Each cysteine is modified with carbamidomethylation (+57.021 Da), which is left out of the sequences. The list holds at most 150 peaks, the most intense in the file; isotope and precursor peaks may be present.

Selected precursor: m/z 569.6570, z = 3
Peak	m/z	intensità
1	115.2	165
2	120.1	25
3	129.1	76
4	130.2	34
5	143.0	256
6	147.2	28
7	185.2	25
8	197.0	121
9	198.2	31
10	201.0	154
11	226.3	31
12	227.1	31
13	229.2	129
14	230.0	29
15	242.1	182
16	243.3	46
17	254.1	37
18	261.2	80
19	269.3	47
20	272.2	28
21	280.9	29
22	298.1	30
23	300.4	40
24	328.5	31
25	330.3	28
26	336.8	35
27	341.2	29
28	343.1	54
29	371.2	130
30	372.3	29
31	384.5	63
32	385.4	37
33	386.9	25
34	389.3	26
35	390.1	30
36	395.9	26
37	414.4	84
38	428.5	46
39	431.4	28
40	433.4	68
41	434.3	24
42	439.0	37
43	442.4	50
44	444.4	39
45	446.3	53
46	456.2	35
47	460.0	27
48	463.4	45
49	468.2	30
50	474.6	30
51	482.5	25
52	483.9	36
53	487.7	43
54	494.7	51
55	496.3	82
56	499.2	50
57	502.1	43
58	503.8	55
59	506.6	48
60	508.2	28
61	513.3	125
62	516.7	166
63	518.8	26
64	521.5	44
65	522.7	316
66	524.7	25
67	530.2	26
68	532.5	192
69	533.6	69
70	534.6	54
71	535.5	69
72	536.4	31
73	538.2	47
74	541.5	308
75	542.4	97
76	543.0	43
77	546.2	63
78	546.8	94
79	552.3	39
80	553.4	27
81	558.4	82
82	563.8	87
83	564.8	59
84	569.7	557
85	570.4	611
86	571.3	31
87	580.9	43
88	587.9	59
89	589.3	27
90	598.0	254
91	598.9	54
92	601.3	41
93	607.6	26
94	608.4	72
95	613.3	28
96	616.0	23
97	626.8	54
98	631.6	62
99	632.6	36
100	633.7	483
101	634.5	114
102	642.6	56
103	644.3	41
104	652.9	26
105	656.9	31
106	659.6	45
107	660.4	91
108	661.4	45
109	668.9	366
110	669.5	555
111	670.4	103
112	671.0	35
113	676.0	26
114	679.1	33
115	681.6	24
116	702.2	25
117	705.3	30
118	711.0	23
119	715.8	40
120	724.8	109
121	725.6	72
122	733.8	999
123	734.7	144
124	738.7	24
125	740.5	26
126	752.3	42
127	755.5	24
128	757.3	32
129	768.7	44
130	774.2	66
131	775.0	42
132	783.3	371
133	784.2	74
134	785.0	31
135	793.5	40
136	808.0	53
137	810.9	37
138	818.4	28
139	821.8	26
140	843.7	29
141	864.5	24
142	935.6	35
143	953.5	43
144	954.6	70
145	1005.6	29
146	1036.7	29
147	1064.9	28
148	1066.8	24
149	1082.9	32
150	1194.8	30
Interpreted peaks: [(147.2, "y1"), (261.2, "y2"), (953.5, "y9"), (541.5, "y11^2"), (598.0, "y12^2"), (633.7, "y13^2"), (668.9, "y14^2"), (733.8, "y15^2"), (783.3, "y16^2"), (522.7, "y16^3"), (143.0, "b2"), (242.1, "b3"), (371.2, "b4"), (513.3, "b6"), (115.2, "a2"), (532.5, "y5 or y11-18^2"), (563.8, "prec-18^3"), (372.3, "b4+i")]
Candidate: AAVEAALGAGKHVVTANK
Reliability: 99%
Formula: C74H127N23O23
Precursor error: +1.0 ppm
Matched intensity: 36%
Backbone bonds with an ion: 9 of 17
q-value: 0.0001
Order taken from the database: G8-A9, G10-A16

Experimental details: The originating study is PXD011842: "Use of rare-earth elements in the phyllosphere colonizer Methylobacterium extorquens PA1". Organism of origin: Methylorubrum extorquens PA1. The sample: strain: PA1; material: bacterial cells. The digesting enzyme was trypsin. Tandem mass spectra were obtained on Orbitrap Fusion by means of HCD fragmentation. MS2 resolution: low (0.5 m/z tolerance).